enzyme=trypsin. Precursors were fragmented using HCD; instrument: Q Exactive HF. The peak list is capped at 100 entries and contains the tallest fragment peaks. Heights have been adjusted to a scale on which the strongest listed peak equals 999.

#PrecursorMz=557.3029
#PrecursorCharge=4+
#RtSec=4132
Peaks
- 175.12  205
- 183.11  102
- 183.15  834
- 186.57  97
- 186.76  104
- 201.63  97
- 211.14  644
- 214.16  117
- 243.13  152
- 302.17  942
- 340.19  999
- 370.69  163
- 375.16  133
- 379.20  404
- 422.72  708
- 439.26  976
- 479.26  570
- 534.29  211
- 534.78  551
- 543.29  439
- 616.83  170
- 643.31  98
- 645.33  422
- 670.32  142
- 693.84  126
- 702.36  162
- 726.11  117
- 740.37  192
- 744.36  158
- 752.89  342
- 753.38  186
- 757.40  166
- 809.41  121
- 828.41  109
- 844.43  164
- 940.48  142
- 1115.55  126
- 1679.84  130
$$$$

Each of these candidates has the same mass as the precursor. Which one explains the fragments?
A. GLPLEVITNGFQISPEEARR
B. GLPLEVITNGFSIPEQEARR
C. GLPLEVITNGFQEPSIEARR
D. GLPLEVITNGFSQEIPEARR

It's A: GLPLEVITNGFQISPEEARR. How many b and y ions does each candidate match? 13 for A, 8 for B, 9 for C and 8 for D.

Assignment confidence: 0.99
Peak assignments:
mz,ion
175.12,y(1)
183.15,int(LP-CO)
201.63,y(3)++
211.14,int(LP)
243.13,int(LE)
340.19,int(PLE)
370.69,y(6)-NH3++
379.20,y(6)++
422.72,y(7)++
439.26,int(PLEV)
479.26,y(8)++
534.29,y(9)-H2O++
534.78,y(9)-NH3++
543.29,y(9)++
616.83,y(10)++
643.31,y(5)-NH3
645.33,y(11)++
693.84,y(12)-NH3++
702.36,y(12)++
740.37,y(6)-NH3
744.36,y(13)-NH3++
752.89,y(13)++
757.40,y(6)
809.41,y(14)++
844.43,y(7)
940.48,y(8)-NH3